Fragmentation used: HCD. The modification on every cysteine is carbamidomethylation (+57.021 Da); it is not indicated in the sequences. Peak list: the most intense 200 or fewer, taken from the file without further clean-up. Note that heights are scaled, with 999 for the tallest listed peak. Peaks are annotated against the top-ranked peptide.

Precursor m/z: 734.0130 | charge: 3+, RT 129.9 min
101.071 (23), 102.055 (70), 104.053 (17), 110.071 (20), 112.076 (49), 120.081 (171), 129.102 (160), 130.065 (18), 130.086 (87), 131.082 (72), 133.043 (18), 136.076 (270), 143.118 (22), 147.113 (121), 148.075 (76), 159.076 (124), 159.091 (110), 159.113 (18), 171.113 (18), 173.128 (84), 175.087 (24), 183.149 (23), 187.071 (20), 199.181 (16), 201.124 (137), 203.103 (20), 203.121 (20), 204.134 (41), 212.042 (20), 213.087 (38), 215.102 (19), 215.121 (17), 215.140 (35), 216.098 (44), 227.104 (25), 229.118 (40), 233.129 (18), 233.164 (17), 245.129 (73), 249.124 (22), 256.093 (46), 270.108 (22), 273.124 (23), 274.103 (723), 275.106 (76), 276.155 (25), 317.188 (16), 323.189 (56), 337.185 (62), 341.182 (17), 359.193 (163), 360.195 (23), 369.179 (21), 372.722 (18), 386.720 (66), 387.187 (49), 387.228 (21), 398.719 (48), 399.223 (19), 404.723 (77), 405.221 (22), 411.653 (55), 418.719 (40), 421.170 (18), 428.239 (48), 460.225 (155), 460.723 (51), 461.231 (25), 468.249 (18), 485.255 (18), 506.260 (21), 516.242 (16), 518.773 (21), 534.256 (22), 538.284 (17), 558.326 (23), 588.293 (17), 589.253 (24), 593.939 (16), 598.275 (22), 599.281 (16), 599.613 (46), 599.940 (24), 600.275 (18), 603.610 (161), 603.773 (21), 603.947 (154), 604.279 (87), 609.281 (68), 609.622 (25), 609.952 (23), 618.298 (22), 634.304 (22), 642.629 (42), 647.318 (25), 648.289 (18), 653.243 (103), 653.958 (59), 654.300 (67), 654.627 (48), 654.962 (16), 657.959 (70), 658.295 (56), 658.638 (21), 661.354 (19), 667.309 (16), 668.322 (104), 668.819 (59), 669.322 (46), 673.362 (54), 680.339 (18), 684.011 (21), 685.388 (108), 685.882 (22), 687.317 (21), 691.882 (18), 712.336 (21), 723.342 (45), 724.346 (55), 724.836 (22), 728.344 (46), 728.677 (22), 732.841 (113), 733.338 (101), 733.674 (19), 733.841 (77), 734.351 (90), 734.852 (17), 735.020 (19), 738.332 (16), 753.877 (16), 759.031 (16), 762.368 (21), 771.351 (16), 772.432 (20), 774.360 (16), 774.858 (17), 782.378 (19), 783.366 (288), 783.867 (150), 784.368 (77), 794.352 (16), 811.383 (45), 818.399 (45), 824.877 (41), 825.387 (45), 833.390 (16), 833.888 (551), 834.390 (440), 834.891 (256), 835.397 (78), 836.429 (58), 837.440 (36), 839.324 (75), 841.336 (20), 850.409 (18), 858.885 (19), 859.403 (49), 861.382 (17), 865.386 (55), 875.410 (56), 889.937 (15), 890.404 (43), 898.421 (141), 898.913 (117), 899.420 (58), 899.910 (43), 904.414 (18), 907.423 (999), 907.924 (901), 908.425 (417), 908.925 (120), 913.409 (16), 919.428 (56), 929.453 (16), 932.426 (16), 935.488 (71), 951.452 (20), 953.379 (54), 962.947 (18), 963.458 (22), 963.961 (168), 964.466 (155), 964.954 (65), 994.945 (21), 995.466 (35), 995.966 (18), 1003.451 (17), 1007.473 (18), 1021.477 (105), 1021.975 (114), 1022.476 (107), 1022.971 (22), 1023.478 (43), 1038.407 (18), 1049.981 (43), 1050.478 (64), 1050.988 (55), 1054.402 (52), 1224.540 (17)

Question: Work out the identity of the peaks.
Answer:
- 634.304: y5
- 460.225: y7^2 +RE
- 668.322: y11^2
- 783.366: y13^2 +TE
- 833.888: y14^2 +T
- 907.423: y15^2 +F
- 963.961: y16^2 +I
- 1021.477: y17^2 +D
- 1049.981: y18^2 +G
- 159.076: b2 +TG
- 274.103: b3 +D
- 387.187: b4 +I
- 534.256: b5 +F
- 865.386: b8 +TTE
- 609.281: y10-NH3^2
- 774.360: y13-H2O^2
- 824.877: y14-H2O^2
- 898.421: y15-H2O^2
- 256.093: b3-H2O
- 369.179: b4-H2O
- 516.242: b5-H2O
- 774.858: b14-H2O^2
- 131.082: a2
- 359.193: a4
- 506.260: a5
- 728.344: parent-NH3^3
- 143.118: int(GL-CO)
- 171.113: int(GL)
- 173.128: int(SI-CO)
- 187.071: int(EG)
- 201.124: int(SI)
- 203.103: int(TT)
- 229.118: int(DI)
- 249.124: int(FT)
- 102.055: imm. E
- 120.081: imm. F
- 133.043: imm. C(cam)
- 275.106: b3 isotope
- 360.195: a4 isotope
- 460.723: y7^2 isotope
- 668.819: y11^2 isotope
- 669.322: y11^2 2nd isotope
- 728.677: parent-NH3^3 isotope
- 783.867: y13^2 isotope
- 784.368: y13^2 2nd isotope
- 834.390: y14^2 isotope
- 834.891: y14^2 2nd isotope
- 835.397: y14^2 3rd isotope
- 907.924: y15^2 isotope
- 908.425: y15^2 2nd isotope
- 908.925: y15^2 3rd isotope
- 964.466: y16^2 isotope
- 1021.975: y17^2 isotope
- 1022.476: y17^2 2nd isotope
- 1022.971: y17^2 3rd isotope
- 1050.478: y18^2 isotope
- 1050.988: y18^2 2nd isotope

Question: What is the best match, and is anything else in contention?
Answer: TGDIFTTETSIDREGLREC [99%]

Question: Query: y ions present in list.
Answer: y5, y7, y11, y13, y14, y15, y16, y17 and y18.

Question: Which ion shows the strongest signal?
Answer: The peak at m/z 907.423 is assigned to y15^2, which represents the last 15 residues (FTTETSIDREGLREC), charge 2+.

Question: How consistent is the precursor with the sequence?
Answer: Theoretical m/z = 734.0111, thus error = +2.6 ppm.

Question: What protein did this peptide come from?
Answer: Protocadherin-1 (PCDH1, Q08174), residues 105 to 123.